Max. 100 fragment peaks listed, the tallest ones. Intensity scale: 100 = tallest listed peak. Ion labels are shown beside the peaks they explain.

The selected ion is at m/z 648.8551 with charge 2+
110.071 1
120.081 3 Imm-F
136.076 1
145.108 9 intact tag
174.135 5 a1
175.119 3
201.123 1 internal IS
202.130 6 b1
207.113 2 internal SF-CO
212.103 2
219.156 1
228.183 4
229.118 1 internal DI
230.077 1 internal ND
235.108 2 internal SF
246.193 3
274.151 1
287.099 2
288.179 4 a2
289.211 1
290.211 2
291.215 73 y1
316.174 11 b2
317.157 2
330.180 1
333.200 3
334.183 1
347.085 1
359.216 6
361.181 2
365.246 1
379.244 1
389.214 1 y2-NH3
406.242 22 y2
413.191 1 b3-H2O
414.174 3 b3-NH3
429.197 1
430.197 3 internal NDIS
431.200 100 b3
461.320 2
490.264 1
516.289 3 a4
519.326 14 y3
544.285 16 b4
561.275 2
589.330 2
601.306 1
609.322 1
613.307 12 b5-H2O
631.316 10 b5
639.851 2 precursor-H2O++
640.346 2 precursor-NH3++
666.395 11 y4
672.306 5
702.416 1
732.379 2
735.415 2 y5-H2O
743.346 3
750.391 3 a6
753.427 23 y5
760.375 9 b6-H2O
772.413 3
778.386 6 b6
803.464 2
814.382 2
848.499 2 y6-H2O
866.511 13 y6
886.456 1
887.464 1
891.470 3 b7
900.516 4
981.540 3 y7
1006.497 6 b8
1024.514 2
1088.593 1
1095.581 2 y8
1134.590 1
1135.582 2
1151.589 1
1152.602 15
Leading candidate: (itraq4)-GNDISFIDK(itraq4)
Estimated probability: 0.99
PTMs: an iTRAQ 4-plex tag on the N-terminus and an iTRAQ 4-plex tag on K9
Mass error: -0.7 ppm
Protein match: Leucine rich repeat containing 37 (Lrrc37, A2A9H6)
Taxon: Mus musculus
Observed mass: 1295.696 Da
Residues whose order the peaks leave open: none

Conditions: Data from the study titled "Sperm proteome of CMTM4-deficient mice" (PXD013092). The origin of the sample is Mus musculus. Conditions of this sample: material: sperm; itraq mix: Cmtm4 knockout and wild type. Proteolysis: trypsin. What were the spectra measured on? Q Exactive.